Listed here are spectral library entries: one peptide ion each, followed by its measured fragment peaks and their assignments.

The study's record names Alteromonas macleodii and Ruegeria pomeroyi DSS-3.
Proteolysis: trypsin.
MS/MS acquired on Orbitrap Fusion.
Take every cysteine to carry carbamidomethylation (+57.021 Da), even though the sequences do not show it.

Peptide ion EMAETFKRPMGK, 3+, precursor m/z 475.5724
peak 155.081 / 6
peak 159.076 / 6
peak 167.081 / 100
peak 169.097 / 7
peak 173.092 / 19
peak 175.119 / 17
peak 185.092 / 25
peak 187.071 / 9
peak 193.097 / 8
peak 195.075 / 6
peak 195.088 / 6
peak 201.087 / 26
peak 204.134 / 13 <y2>
peak 215.085 / 14
peak 221.128 / 18
peak 233.095 / 16 <a2>
peak 243.080 / 9 <b2-H2O>
peak 244.093 / 7
peak 260.137 / 5
peak 284.124 / 7 <int(AET-H2O)>
peak 302.134 / 7 <int(AET)>
peak 303.177 / 7
peak 305.137 / 7
peak 314.116 / 6 <b3-H2O>
peak 323.146 / 13
peak 358.715 / 5 <y6²⁺>
peak 361.151 / 9
peak 364.190 / 12
peak 374.214 / 19
peak 384.188 / 10
peak 401.215 / 10
peak 432.233 / 15
peak 432.751 / 8
peak 436.231 / 8
peak 473.768 / 7 <y8-H2O²⁺>
peak 482.774 / 36 <y8²⁺>
peak 487.300 / 8
peak 518.766 / 7
peak 519.267 / 28
peak 529.284 / 7
peak 537.279 / 8
peak 538.289 / 21 <y9-H2O²⁺>
peak 544.320 / 43
peak 547.294 / 16 <y9²⁺>
peak 559.283 / 29
peak 564.802 / 7
peak 571.307 / 5 <y5-NH3>
peak 573.808 / 10 <y10-H2O²⁺>
peak 574.307 / 10 <y10-H2O²⁺ iso1>
peak 582.813 / 43 <y10²⁺>
peak 588.328 / 23 <y5>
peak 630.320 / 29
peak 648.340 / 7 <y11²⁺>
peak 682.330 / 7
peak 700.336 / 9
peak 707.383 / 6
peak 716.423 / 27 <y6>
peak 727.372 / 33
peak 733.397 / 5
peak 735.396 / 6
peak 764.404 / 15
peak 836.444 / 7
peak 863.491 / 16 <y7>
peak 964.538 / 16 <y8>
P(correct): 99%

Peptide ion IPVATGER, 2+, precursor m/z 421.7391
peak 157.133 / 9
peak 158.092 / 6 <y1-NH3>
peak 166.061 / 2
peak 169.133 / 51 <int(PV-CO)>
peak 171.113 / 2 <int(VA)>
peak 175.119 / 21 <y1>
peak 183.149 / 12 <a2>
peak 185.128 / 5
peak 197.128 / 23 <int(PV)>
peak 208.616 / 7
peak 211.144 / 11 <b2>
peak 215.139 / 2
peak 226.155 / 3
peak 228.614 / 2
peak 235.119 / 5
peak 244.165 / 11
peak 250.135 / 4
peak 253.093 / 4
peak 259.140 / 3
peak 265.118 / 3
peak 268.165 / 6 <int(PVA)>
peak 299.139 / 42
peak 302.146 / 2
peak 319.172 / 7
peak 327.133 / 9
peak 331.666 / 4
peak 344.156 / 3 <y3-NH3>
peak 350.145 / 2
peak 355.197 / 2
peak 356.193 / 6 <y7-H2O²⁺>
peak 361.182 / 6 <y3>
peak 365.198 / 50 <y7²⁺>
peak 398.212 / 2
peak 399.198 / 5
peak 412.162 / 2
peak 416.164 / 2
peak 416.225 / 41
peak 445.202 / 2 <y4-NH3>
peak 445.252 / 7
peak 456.219 / 3
peak 462.230 / 17 <y4>
peak 472.253 / 3
peak 473.247 / 16
peak 499.266 / 2
peak 507.304 / 3
peak 511.737 / 3
peak 515.257 / 4 <y5-H2O>
peak 516.243 / 3 <y5-NH3>
peak 517.273 / 37
peak 527.258 / 6
peak 533.267 / 100 <y5>
peak 545.199 / 2
peak 560.278 / 10
peak 578.340 / 4
peak 614.327 / 2 <y6-H2O>
peak 632.335 / 60 <y6>
peak 659.346 / 12
peak 662.324 / 7
peak 673.328 / 2
peak 680.335 / 11
peak 682.254 / 2
peak 729.388 / 36 <y7>
peak 779.311 / 4
peak 788.356 / 2
P(correct): 99%

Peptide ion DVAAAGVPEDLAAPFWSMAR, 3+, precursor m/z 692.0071
peak 157.133 / 5 <int(LA-CO)>
peak 159.092 / 6 <immonium W>
peak 169.097 / 8 <int(AP)>
peak 169.133 / 5 <int(VP-CO)>
peak 171.113 / 5 <int(VA)>
peak 173.129 / 8
peak 175.119 / 20 <y1>
peak 185.129 / 6 <int(LA)>
peak 187.108 / 55 <a2>
peak 197.128 / 7 <int(VP)>
peak 199.107 / 11 <int(PE-CO)>
peak 200.102 / 5 <int(AAG)>
peak 201.123 / 8
peak 205.097 / 6
peak 215.103 / 44 <b2>
peak 217.134 / 17 <int(PF-CO)>
peak 227.102 / 17 <int(PE)>
peak 229.115 / 5
peak 235.107 / 11
peak 245.129 / 15 <int(PF)>
peak 270.144 / 5
peak 271.140 / 7 <int(AAAG)>
peak 271.176 / 5
peak 286.140 / 35 <b3>
peak 299.171 / 6 <int(AAGV)>
peak 300.155 / 5 <int(DLA)>
peak 326.171 / 7 <int(VPE)>
peak 342.129 / 45 <int(PED)>
peak 342.216 / 6
peak 343.128 / 8
peak 357.177 / 19 <b4>
peak 370.210 / 9
peak 377.195 / 5 <y3>
peak 427.218 / 7
peak 428.214 / 10 <b5>
peak 447.718 / 17 <y7²⁺>
peak 448.715 / 6
peak 455.214 / 12 <int(PEDL)>
peak 464.229 / 15 <y4>
peak 485.235 / 18 <b6>
peak 498.259 / 6
peak 526.251 / 14 <int(PEDLA)>
peak 531.322 / 5
peak 542.329 / 6
peak 584.305 / 18 <b7>
peak 597.283 / 9
peak 650.307 / 28 <y5>
peak 660.368 / 10
peak 756.426 / 8
peak 797.375 / 17 <y6>
peak 860.486 / 5
peak 875.939 / 6
peak 877.417 / 6
peak 894.428 / 100 <y7>
peak 931.519 / 5
peak 956.539 / 6
peak 965.466 / 28 <y8>
peak 1009.495 / 5
peak 1036.503 / 22 <y9>
peak 1149.592 / 6 <y10>
peak 1264.608 / 6 <y11>
peak 1265.617 / 6 <y11 iso1>
peak 1490.708 / 11 <y13>
peak 1491.703 / 14 <y13 iso1>
P(correct): 99%

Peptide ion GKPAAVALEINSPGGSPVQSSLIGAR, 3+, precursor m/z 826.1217
peak 152.056 / 13
peak 169.097 / 9 <b2-NH3>
peak 169.133 / 18
peak 175.119 / 24 <y1>
peak 186.123 / 10 <b2>
peak 187.108 / 22
peak 197.128 / 15
peak 201.123 / 14
peak 215.102 / 38
peak 226.118 / 7
peak 228.134 / 21
peak 228.170 / 14
peak 229.116 / 7
peak 240.134 / 12 <int(PAA)>
peak 299.135 / 13 <int(NSP)>
peak 303.176 / 14 <y3>
peak 314.170 / 15
peak 325.187 / 7 <int(PVQ)>
peak 326.172 / 7
peak 339.203 / 13 <int(PAAV)>
peak 357.215 / 8
peak 410.242 / 8 <b9-H2O²⁺>
peak 416.260 / 7 <y4>
peak 419.243 / 22 <b9²⁺>
peak 477.224 / 12
peak 514.298 / 14 <y10²⁺>
peak 524.324 / 8 <b6>
peak 539.281 / 7
peak 557.293 / 33
peak 590.308 / 9
peak 652.365 / 9
peak 663.361 / 22 <y14²⁺>
peak 669.862 / 26
peak 670.371 / 30
peak 691.356 / 13
peak 703.411 / 21 <y7>
peak 708.436 / 7 <b8>
peak 719.396 / 19
peak 719.916 / 11
peak 817.439 / 8
peak 817.941 / 9
peak 831.465 / 30 <y8>
peak 837.482 / 10 <b9>
peak 872.434 / 17
peak 907.985 / 12
peak 908.490 / 16
peak 930.537 / 10 <y9>
peak 950.568 / 7 <b10>
peak 963.443 / 9
peak 980.431 / 11
peak 982.513 / 100
peak 1017.497 / 7
peak 1027.588 / 54 <y10>
peak 1072.589 / 7
peak 1076.525 / 8
peak 1095.599 / 33
peak 1109.470 / 13
peak 1151.644 / 9 <b12>
peak 1171.624 / 7
peak 1173.643 / 7
peak 1210.624 / 48
peak 1228.662 / 11 <y13>
peak 1325.717 / 30 <y14>
peak 1338.717 / 18
P(correct): 99%